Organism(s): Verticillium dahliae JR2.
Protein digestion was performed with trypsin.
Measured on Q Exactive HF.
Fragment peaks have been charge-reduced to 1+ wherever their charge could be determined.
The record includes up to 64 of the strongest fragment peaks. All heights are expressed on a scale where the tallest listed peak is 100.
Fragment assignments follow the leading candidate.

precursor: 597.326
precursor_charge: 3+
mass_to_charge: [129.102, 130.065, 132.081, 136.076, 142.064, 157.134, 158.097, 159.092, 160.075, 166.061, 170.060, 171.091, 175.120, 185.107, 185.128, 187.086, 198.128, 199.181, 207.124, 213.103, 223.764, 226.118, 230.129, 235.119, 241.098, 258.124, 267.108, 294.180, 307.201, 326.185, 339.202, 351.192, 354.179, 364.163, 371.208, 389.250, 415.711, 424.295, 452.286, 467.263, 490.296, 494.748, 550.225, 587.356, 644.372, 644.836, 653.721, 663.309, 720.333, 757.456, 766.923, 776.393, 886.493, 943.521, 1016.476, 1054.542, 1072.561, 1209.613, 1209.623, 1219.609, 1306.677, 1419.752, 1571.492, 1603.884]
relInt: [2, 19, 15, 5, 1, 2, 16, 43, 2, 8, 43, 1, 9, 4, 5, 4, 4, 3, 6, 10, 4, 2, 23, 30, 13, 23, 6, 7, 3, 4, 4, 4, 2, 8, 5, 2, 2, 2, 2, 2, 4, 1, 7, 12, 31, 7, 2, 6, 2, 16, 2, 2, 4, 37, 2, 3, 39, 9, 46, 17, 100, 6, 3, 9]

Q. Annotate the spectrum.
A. 175.120 y1; 389.250 y3; 490.296 y4; 587.356 y5; 294.180 y5(2+); 644.372 y6; 757.456 y7; 886.493 y8; 943.521 y9; 1072.561 y10; 1209.623 y11; 1306.677 y12; 1419.752 y13; 766.923 y14(2+); 1603.884 y15; 258.124 b2; 371.208 b3; 1054.542 y10-H2O; 644.836 y12-H2O(2+); 230.129 a2; 157.134 internal AL-CO; 185.128 internal AL; 207.124 internal PH-CO; 235.119 internal PH; 267.108 internal HE; 364.163 internal PHE; 550.225 internal PHEGE; 663.309 internal PHEGEL; 159.092 immonium W

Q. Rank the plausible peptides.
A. WALLPHEGELGPTTIR
Reliability: near certain, 99%
Other possibilities: none